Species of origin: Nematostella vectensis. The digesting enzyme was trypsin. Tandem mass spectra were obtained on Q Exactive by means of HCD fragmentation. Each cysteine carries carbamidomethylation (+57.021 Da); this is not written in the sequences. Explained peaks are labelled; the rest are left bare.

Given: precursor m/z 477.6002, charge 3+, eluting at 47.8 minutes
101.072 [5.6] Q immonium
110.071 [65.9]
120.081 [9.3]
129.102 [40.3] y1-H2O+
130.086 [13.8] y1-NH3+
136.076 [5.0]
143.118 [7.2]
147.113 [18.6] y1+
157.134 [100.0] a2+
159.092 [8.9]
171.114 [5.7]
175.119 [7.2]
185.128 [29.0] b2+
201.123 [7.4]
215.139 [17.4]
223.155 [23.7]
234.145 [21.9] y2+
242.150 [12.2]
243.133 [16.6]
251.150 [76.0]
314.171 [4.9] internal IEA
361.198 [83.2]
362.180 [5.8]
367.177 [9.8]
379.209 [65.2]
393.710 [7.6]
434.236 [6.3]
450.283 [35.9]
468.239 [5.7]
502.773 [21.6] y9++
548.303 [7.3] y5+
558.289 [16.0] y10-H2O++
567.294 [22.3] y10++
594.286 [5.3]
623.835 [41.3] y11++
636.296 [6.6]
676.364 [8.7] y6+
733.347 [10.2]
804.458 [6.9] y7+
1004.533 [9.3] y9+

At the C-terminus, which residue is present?
Residue: lysine (K).

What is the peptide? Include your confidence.
AIIEAEKQSQVSK
Confidence in the match: 99%